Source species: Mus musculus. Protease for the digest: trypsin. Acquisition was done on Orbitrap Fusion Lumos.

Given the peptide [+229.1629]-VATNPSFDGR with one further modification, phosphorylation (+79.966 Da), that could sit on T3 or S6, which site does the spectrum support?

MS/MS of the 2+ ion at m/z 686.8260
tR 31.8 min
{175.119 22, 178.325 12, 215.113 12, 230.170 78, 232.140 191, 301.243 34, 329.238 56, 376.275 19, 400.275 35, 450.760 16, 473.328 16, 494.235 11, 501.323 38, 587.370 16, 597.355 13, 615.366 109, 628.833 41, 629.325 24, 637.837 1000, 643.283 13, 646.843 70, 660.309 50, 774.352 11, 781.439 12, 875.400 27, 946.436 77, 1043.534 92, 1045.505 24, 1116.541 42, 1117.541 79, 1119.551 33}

The site is S6, that is, [+229.1629]-VATNPS[+79.9663]FDGR. Take b3 at 501.323 and b4 at 615.366: this evidence fits S6 and not T3.

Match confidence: 99%
Labelled peaks: 175.119 is y1, 232.140 is y2, 494.235 is y4, 329.238 is b1, 400.275 is b2, 501.323 is b3, 615.366 is b4, 215.113 is y2-NH3, 660.309 is y6-H3PO4, 774.352 is y7-H3PO4, 875.400 is y8-H3PO4, 946.436 is y9-H3PO4, 597.355 is b4-H2O, 781.439 is b6-H3PO4, 1043.534 is b8-H3PO4, 301.243 is a1, 473.328 is a3, 587.370 is a4, 637.837 is precursor-H3PO4 2+, 230.170 is cleaved tag